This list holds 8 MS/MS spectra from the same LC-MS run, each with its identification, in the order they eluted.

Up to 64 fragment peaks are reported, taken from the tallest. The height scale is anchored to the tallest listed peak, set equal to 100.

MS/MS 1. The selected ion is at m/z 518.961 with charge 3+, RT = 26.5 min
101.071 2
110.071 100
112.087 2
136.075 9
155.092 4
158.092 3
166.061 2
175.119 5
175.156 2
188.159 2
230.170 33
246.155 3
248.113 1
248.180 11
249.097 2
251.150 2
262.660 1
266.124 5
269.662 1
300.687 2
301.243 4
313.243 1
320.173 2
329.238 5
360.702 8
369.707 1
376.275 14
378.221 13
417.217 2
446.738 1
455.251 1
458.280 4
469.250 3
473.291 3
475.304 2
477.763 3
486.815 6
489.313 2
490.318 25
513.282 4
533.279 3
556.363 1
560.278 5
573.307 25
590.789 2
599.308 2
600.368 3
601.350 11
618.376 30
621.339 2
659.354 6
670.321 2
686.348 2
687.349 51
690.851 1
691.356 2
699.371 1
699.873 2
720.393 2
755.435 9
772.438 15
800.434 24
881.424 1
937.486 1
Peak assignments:
y1+: 376.275
y2+: 490.318
y3+: 618.376
y4+: 755.435
y4++: 378.221
b1+: 329.238
b2+: 458.280
b3+: 573.307
b4+: 687.349
b5+: 800.434
b6+: 937.486
b6++: 469.250
b7++: 533.279
y2-NH3+: 473.291
y3-H2O+: 600.368
y3-NH3+: 601.350
y4-NH3++: 369.707
b4-NH3+: 670.321
a1+: 301.243
a4+: 659.354
a5+: 772.438
p-NH3+++: 513.282
int. IH: 251.150
int. HQ: 266.124
imm. Q: 101.071
imm. H: 110.071
intact tag: 230.170
Likeliest peptide: (+229.16)-VEDNIHQNK(+229.16)
ID confidence: high

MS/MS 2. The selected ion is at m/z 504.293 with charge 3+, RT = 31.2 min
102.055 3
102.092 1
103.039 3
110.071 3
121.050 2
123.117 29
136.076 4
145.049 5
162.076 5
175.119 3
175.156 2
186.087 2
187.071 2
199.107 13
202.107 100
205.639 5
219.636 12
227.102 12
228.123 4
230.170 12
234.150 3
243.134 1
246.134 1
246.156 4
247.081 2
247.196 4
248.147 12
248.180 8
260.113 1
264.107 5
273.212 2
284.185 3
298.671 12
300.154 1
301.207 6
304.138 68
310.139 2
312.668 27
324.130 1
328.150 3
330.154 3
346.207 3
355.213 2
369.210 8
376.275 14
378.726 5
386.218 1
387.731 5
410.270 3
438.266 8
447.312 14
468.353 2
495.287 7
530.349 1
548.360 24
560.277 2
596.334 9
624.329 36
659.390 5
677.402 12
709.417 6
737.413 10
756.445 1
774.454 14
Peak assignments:
y1+: 376.275
y2+: 447.312
y3+: 548.360
y4+: 677.402
y5+: 774.454
y5++: 387.731
b1+: 301.207
b2+: 438.266
b2++: 219.636
b3+: 495.287
b3++: 248.147
b4+: 624.329
b4++: 312.668
b5+: 737.413
b5++: 369.210
y3-H2O+: 530.349
y4-H2O+: 659.390
y5-H2O+: 756.445
y5-H2O++: 378.726
a1+: 273.212
a2+: 410.270
a4+: 596.334
a5+: 709.417
int. GEL: 300.154
int. PET-H2O: 310.139
int. HGE: 324.130
int. PET: 328.150
imm. E: 102.055
imm. H: 110.071
intact tag: 230.170
Likeliest peptide: (+229.16)-AHGELPETAK(+229.16)
ID confidence: high

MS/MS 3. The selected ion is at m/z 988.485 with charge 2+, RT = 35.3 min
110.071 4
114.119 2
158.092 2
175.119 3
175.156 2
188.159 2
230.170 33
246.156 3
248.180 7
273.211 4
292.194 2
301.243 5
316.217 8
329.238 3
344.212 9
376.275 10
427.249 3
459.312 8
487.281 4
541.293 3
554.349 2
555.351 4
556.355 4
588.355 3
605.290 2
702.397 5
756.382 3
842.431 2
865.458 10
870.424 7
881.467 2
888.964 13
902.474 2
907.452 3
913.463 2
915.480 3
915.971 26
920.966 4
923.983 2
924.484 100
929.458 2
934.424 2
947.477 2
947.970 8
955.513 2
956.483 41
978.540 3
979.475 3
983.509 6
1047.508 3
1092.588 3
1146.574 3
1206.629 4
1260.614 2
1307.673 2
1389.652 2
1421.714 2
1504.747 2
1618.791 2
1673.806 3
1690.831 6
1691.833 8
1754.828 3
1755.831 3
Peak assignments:
y1+: 376.275
y5+: 929.458
b1+: 344.212
b3+: 605.290
b6+: 934.424
b7+: 1047.508
y2-CH4SO+: 459.312
y3-CH4SO+: 588.355
y4-CH4SO+: 702.397
y5-CH4SO+: 865.458
y6-CH4SO+: 978.540
y7-CH4SO+: 1092.588
y8-CH4SO+: 1206.629
y9-CH4SO+: 1307.673
y10-CH4SO+: 1421.714
b2-CH4SO+: 427.249
b3-CH4SO+: 541.293
b5-CH4SO+: 756.382
b6-CH4SO+: 870.424
b7-CH4SO+: 983.509
b8-CH4SO+: 1146.574
b9-CH4SO+: 1260.614
b10-CH4SO+: 1389.652
a1+: 316.217
p-CH4SO++: 956.483
p-H2O++: 979.475
intact tag: 230.170
Likeliest peptide: (+229.16)-NM(+15.99)NTNNIYNEM(+15.99)K(+229.16)
ID confidence: fairly high

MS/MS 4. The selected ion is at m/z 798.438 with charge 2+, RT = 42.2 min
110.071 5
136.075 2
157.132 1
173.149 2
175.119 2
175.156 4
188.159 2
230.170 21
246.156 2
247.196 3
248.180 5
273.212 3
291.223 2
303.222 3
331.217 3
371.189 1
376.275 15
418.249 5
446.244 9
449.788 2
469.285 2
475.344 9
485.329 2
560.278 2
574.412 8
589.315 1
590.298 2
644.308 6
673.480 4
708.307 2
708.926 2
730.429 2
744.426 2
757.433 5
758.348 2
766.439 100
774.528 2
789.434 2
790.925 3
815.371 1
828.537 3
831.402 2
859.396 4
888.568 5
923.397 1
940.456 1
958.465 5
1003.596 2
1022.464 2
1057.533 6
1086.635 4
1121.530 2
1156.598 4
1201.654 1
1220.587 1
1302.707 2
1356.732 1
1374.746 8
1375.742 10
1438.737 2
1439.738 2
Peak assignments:
y1+: 376.275
y2+: 475.344
y3+: 574.412
y4+: 673.480
y5+: 774.528
y6+: 888.568
y7+: 1003.596
b1+: 331.217
b2+: 446.244
b4+: 708.307
b6+: 923.397
b7+: 1022.464
b8+: 1121.530
y8-CH4SO+: 1086.635
y9-CH4SO+: 1201.654
b4-CH4SO+: 644.308
b5-CH4SO+: 758.348
b6-CH4SO+: 859.396
b7-CH4SO+: 958.465
b8-CH4SO+: 1057.533
b9-CH4SO+: 1156.598
a1+: 303.222
a2+: 418.249
p-CH4SO++: 766.439
p-H2O++: 789.434
intact tag: 230.170
Likeliest peptide: (+229.16)-TDM(+15.99)DNTVVVK(+229.16)
ID confidence: high

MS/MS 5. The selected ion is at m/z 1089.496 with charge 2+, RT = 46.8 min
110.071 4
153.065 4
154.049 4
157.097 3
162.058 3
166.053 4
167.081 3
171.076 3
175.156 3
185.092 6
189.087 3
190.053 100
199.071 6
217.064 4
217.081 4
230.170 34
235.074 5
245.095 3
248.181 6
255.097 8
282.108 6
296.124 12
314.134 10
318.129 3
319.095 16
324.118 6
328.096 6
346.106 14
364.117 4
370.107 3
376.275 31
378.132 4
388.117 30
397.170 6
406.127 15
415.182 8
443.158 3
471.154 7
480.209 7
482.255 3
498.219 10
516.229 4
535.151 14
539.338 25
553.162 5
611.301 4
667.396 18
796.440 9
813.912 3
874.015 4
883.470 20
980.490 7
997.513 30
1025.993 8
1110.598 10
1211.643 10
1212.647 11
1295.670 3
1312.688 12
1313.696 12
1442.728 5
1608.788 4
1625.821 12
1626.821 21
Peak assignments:
y1+: 376.275
y2+: 539.338
y3+: 667.396
y4+: 796.440
y5+: 883.470
y6+: 997.513
y7+: 1110.598
y8+: 1211.643
y9+: 1312.688
y12+: 1625.821
b1+: 190.053
b2+: 319.095
b3+: 406.127
b4+: 553.162
y6-NH3+: 980.490
y9-NH3+: 1295.670
y12-NH3+: 1608.788
b2-CH4SO+: 255.097
b3-H2O+: 388.117
b4-H2O+: 535.151
a1+: 162.058
a3+: 378.132
int. PS-CO: 157.097
int. PS-H2O: 167.081
int. PS: 185.092
int. ES-CO: 189.087
int. ES-H2O: 199.071
int. SM(+15.99)-H2O: 217.064
int. ES: 217.081
int. SM(+15.99): 235.074
int. M(+15.99)P: 245.095
int. PSE-H2O: 296.124
int. PSE: 314.134
int. SET: 318.129
int. ESM(+15.99)-H2O: 346.106
int. ESM(+15.99): 364.117
int. PSET: 415.182
int. PSETT: 516.229
intact tag: 230.170
y8+ M+1: 1212.647
y9+ M+1: 1313.696
y12+ M+1: 1626.821
Likeliest peptide: (+42.01)-M(+15.99)ESM(+15.99)PSETTINSEQYK(+229.16)
ID confidence: high

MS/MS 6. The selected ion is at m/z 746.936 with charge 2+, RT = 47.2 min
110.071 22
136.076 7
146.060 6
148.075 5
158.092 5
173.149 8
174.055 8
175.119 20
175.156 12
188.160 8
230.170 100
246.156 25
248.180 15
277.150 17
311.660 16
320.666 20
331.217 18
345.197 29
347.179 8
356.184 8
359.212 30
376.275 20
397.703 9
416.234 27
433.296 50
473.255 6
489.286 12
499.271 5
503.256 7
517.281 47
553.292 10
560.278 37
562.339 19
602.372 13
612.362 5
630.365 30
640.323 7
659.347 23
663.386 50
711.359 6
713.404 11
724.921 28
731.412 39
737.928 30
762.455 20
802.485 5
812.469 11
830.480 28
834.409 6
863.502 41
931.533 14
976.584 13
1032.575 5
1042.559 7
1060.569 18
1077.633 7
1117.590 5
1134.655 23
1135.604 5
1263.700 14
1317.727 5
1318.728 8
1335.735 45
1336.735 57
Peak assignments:
y1+: 376.275
y2+: 433.296
y3+: 562.339
y4+: 663.386
y5+: 762.455
y6+: 863.502
y7+: 976.584
y8+: 1077.633
y9+: 1134.655
b1+: 359.212
b2+: 416.234
b3+: 517.281
b4+: 630.365
b5+: 731.412
b6+: 830.480
b7+: 931.533
b8+: 1060.569
b9+: 1117.590
b3-H2O+: 499.271
b5-H2O+: 713.404
b6-H2O+: 812.469
b8-H2O+: 1042.559
a1+: 331.217
a3+: 489.286
a4+: 602.372
a6+: 802.485
a8+: 1032.575
p-H2O++: 737.928
intact tag: 230.170
Likeliest peptide: (+229.16)-EGTITVTEGK(+229.16)
ID confidence: high

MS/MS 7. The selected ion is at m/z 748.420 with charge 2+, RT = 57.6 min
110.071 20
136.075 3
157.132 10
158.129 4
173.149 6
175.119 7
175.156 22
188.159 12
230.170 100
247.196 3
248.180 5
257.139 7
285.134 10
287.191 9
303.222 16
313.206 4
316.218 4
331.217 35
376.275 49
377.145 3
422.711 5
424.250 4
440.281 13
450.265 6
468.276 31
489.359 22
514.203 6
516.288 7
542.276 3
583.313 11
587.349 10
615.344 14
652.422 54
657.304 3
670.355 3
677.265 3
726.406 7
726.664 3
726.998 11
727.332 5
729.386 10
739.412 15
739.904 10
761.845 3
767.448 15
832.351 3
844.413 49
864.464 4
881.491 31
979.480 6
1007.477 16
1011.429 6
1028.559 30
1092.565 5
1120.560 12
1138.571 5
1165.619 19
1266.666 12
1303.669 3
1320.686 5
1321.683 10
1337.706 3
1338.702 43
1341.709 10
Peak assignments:
y1+: 376.275
y2+: 489.359
y3+: 652.422
y4+: 767.448
y5+: 881.491
y6+: 1028.559
y7+: 1165.619
y7++: 583.313
b1+: 331.217
b2+: 468.276
b3+: 615.344
b4+: 729.386
b5+: 844.413
b5++: 422.711
b6+: 1007.477
b7+: 1120.560
y5-NH3+: 864.464
b2-H2O+: 450.265
a1+: 303.222
a2+: 440.281
a3+: 587.349
a6+: 979.480
a7+: 1092.565
p-H2O++: 739.412
p-NH3++: 739.904
int. HF-CO: 257.139
int. HF: 285.134
int. FND: 377.145
int. HFND: 514.203
imm. H: 110.071
imm. Y: 136.075
intact tag: 230.170
Likeliest peptide: (+229.16)-THFNDYLK(+229.16)
ID confidence: high

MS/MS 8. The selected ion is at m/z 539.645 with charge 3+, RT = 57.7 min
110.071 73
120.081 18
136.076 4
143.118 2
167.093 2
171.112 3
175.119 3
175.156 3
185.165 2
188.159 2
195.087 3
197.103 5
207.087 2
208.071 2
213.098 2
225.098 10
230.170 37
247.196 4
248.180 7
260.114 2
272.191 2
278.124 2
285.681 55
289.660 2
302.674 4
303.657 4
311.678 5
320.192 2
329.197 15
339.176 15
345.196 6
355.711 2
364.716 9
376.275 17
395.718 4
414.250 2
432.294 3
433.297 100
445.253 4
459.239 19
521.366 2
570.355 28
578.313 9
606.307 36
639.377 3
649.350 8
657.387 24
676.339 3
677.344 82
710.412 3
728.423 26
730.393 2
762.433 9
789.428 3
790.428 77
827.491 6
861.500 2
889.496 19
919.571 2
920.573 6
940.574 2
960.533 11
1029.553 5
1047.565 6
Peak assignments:
y1+: 376.275
y2+: 433.297
y3+: 570.355
y3++: 285.681
y4+: 657.387
y4++: 329.197
y5+: 728.423
y5++: 364.716
y6+: 827.491
y6++: 414.250
y7+: 940.574
b1+: 345.196
b2+: 459.239
b3+: 606.307
b4+: 677.344
b5+: 790.428
b6+: 889.496
b7+: 960.533
b8+: 1047.565
y4-H2O+: 639.377
y4-H2O++: 320.192
y5-H2O+: 710.412
y5-H2O++: 355.711
b8-H2O+: 1029.553
a3+: 578.313
a4+: 649.350
a5+: 762.433
a6+: 861.500
int. VA-CO: 143.118
int. HG-CO: 167.093
int. VA: 171.112
int. HG: 195.087
int. SH-CO: 197.103
int. SH-H2O: 207.087
int. SH: 225.098
imm. H: 110.071
imm. F: 120.081
intact tag: 230.170
Likeliest peptide: (+229.16)-DNFALVASHGK(+229.16)
ID confidence: high

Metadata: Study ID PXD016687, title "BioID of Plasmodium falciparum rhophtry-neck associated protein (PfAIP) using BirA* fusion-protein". In terms of species, the sample is from Plasmodium falciparum. The study characterises the rhoptry protein ARO and its interacting protein AIP in Plasmodium falciparum and their role in red blood cell invasion. Proximity biotinylation (DiQ-BioID) was used: parasites expressing PfAIP-2xFKBP-GFP and a mCherry-FRB-BirA* ligase were split into rapalog-treated and untreated cultures, biotinylated proteins were enriched and compared by TMT labelling. Sample details: material: schizont-infected erythrocytes; genotype: PfAIP-2xFKBP-GFP with mCherry-FRB-BirA* ligase; extract: streptavidin enrichment of biotinylated proteins; method: TMT labelling, nanoLC-MS/MS Q Exactive Plus, positive DDA; mixed samples: rapalog-treated and untreated. Proteolysis: trypsin.